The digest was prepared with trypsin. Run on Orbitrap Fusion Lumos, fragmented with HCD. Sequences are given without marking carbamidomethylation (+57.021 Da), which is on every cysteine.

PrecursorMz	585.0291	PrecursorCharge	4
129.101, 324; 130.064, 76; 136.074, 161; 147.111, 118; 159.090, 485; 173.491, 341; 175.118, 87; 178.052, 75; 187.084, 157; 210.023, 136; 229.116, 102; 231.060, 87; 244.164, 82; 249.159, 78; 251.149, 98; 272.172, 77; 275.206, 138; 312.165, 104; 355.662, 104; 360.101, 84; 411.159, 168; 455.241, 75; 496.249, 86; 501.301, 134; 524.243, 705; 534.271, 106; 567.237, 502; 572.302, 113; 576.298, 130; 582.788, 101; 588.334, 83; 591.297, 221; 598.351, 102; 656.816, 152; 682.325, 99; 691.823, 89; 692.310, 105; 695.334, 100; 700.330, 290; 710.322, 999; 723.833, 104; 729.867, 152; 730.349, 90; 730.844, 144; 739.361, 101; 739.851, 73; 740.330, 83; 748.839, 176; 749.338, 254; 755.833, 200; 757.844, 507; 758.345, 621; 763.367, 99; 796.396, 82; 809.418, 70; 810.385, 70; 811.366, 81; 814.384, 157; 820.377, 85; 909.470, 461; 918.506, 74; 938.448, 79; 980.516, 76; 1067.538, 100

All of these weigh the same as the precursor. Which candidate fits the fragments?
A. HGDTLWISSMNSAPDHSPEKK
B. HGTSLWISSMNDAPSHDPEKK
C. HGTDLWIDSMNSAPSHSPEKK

C, peptide HGTDLWIDSMNSAPSHSPEKK.

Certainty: 99%
Fragment ions: 147.111 is y1; 275.206 is y2; 501.301 is y4; 251.149 is y4++; 588.334 is y5; 909.470 is y8; 455.241 is y8++; 980.516 is y9; 1067.538 is y10; 534.271 is y10++; 591.297 is y11++; 656.816 is y12++; 700.330 is y13++; 757.844 is y14++; 814.384 is y15++; 411.159 is b4; 524.243 is b5; 710.322 is b6; 355.662 is b6++; 129.101 is y1-H2O; 582.788 is y11-NH3++; 691.823 is y13-NH3++; 748.839 is y14-H2O++; 749.338 is y14-NH3++; 692.310 is b6-H2O; 496.249 is a5; 682.325 is a6; 229.116 is int. DL; 159.090 is imm W; 758.345 is y14++ M+1